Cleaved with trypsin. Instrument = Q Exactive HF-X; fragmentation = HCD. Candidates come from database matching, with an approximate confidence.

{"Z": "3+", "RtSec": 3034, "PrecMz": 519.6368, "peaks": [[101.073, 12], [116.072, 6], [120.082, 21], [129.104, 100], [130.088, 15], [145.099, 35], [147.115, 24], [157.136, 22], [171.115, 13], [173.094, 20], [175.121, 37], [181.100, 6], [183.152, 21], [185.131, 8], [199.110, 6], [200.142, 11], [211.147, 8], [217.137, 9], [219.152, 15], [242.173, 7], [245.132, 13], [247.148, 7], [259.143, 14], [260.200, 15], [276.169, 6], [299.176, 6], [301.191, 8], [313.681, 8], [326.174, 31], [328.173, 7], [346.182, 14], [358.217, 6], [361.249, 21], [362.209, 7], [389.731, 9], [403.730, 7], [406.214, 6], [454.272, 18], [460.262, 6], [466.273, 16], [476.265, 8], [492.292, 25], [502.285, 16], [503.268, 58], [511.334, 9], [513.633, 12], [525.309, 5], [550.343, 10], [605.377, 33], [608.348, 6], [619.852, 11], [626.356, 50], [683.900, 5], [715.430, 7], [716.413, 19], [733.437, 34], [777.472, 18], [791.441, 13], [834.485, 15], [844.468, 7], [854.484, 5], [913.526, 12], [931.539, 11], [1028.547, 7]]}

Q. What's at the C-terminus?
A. The residue is lysine (K).

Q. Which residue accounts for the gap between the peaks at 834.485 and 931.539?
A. The difference is 97.054, which corresponds to proline (P), residue mass 97.053.

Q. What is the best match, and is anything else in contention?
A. TAKPIDPTQLMTLK
How sure: near certain
Not ruled out: none

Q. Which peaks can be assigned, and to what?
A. y1-H2O = 129.10, b6 = 626.36, a2 = 145.10, y6 = 733.44, y5 = 605.38, int. PID = 326.17, y4 = 492.29, y1 = 147.12, y3 = 361.25, int. PI-CO = 183.15, b2 = 173.09, y6-NH3 = 716.41, int. KPID = 454.27, y8 2+ = 466.27, y7 = 834.49, y1-NH3 = 130.09, y2 = 260.20, int. LMT = 346.18, int. PT-CO = 171.12, imm Q = 101.07, y8-H2O = 913.53, prec-H2O 3+ = 513.63, int. AK = 200.14, y8 = 931.54, y11-H2O 2+ = 619.85, b5 = 511.33, int. PI = 211.15, b3 = 301.19, b6 2+ = 313.68, int. LMT-H2O = 328.17, b7 2+ = 362.21, b8-H2O 2+ = 403.73, y9-H2O = 1028.55, y6-H2O = 715.43, b6-H2O = 608.35, int. PT-H2O = 181.10, int. PT = 199.11, y6-H2O 2+ = 358.22, y12-H2O 2+ = 683.90

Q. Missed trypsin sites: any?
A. Count: 0.

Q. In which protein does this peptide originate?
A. NADH-dependent flavin oxidoreductase (KII88_00610, A0AB35FWR2, Leuconostoc gelidum), residues 397 to 410 (not unique: other genes encoding it, 1).